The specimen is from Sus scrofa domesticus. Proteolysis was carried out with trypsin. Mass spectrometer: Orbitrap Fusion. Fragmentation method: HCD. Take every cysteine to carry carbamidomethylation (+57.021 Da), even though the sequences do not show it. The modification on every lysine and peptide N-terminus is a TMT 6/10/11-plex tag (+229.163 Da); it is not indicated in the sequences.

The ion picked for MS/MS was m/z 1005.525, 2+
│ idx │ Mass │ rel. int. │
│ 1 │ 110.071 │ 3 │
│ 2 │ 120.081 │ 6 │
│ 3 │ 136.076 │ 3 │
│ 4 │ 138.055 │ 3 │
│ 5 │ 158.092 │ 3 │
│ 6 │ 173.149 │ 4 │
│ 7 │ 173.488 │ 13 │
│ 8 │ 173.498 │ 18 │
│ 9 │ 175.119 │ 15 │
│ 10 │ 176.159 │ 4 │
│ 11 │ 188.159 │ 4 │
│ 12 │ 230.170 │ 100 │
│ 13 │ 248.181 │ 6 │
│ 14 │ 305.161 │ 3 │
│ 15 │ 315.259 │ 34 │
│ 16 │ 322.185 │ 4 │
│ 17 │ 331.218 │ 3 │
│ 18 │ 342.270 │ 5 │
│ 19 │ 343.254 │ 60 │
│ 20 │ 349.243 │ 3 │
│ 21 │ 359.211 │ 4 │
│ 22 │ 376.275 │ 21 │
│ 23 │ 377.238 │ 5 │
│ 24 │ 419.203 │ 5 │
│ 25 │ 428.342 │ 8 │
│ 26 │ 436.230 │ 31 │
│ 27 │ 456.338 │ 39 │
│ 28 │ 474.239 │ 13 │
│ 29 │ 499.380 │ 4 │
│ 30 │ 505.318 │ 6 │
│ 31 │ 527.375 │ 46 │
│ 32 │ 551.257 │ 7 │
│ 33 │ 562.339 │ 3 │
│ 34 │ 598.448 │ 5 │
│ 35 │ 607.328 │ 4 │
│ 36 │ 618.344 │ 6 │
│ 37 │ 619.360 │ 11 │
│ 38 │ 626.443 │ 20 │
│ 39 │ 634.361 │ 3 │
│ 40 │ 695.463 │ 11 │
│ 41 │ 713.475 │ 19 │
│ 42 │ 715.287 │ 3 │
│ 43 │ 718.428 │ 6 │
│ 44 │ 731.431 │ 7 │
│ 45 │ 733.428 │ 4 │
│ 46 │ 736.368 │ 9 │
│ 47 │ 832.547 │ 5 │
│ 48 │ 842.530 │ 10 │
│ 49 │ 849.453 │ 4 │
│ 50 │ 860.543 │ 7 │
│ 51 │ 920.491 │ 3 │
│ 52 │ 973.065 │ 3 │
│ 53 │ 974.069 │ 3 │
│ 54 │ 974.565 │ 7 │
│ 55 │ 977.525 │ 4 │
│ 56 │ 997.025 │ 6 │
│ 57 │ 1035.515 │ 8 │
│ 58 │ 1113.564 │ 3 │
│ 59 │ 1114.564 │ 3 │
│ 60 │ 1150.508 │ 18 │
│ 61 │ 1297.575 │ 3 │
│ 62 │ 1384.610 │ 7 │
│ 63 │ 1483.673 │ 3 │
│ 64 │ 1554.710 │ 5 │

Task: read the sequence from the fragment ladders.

The precursor, m/z 1005.525 with charge state 2+, has neutral mass 2009.035 Da.

y ladder, starting at 19.018 for water plus a proton, read from the C-terminus:
y1 175.119: +156.101 = R
y2 322.185: +147.066 = F
y3 436.230: +114.045 = N
y4 551.257: +115.027 = D
y ion 1150.508: +599.251 = a gap that this step does not resolve
y ion 1297.575: +147.067 = F
y ion 1384.610: +87.035 = S
y ion 1483.673: +99.063 = V
y ion 1554.710: +71.037 = A
Between the last y ion and the whole peptide (MH+): 455.33 = a gap consistent with L/I + L/I, after taking off the terminal +229.16

b series, N-terminal residue first, counted from a proton (1.007):
b1 343.254: +342.247 = L/I with the terminal +229.16
b2 456.338: +113.084 = L/I
b3 527.375: +71.037 = A
b4 626.443: +99.068 = V
b5 713.475: +87.032 = S
b6 860.543: +147.068 = F

Reading, N- to C-terminus: LLAVSF{599.251}DNFR (unresolved stretches are given as masses). Any L could be I.

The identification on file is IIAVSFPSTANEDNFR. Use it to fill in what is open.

PSTANE accounts for the 599.251 gap (calc. 599.255).
Peptide mass: 2009.042 Da (calculated).

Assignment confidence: near certain, 99%
Fragment assignments:
120.08 imm F
158.09 y1-17
175.12 y1
230.17 cleaved tag
305.16 y2-17
315.26 a1
322.19 y2
343.25 b1
419.20 y3-17
428.34 a2
436.23 y3
456.34 b2
499.38 a3
527.38 b3
551.26 y4
598.45 a4
626.44 b4
695.46 b5-18
713.48 b5
832.55 a6
842.53 b6-18
860.54 b6
1150.51 y10
1297.58 y11
1384.61 y12
1483.67 y13
1554.71 y14